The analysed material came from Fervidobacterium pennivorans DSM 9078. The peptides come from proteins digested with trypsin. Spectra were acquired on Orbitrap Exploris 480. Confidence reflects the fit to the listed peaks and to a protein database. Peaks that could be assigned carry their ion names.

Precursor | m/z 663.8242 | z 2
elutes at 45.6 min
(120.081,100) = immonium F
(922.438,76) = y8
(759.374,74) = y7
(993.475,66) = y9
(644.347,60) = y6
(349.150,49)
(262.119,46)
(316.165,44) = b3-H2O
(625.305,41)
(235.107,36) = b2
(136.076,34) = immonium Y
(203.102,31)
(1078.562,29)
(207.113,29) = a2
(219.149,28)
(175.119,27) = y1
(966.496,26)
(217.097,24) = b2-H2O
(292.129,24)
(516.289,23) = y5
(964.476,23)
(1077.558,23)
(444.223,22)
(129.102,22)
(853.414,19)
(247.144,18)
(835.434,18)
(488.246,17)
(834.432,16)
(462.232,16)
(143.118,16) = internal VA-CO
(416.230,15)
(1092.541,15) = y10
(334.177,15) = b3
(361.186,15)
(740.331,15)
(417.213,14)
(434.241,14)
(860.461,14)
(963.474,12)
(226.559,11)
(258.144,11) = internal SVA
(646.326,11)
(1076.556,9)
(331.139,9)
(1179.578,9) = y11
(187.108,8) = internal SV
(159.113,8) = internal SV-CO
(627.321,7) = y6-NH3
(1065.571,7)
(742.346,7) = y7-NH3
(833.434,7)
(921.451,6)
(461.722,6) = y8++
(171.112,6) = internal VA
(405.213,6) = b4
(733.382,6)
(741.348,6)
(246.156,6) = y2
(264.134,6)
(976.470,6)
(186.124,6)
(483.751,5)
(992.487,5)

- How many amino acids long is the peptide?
  Number of residues: 12.

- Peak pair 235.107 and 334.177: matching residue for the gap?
  Observed difference: 99.070. Matching residue: valine (V). Residue mass: 99.068.

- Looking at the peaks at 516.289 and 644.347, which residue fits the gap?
  The distance between the peaks is 128.058, which fits the residue mass of glutamine (Q), 128.059.

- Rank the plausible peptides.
  1) FSVAYN(+0.98)QGNVAR [near certain]

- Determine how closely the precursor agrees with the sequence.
  The deviation from the calculated m/z of 663.8255 is -1.9 ppm.

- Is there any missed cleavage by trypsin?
  Zero.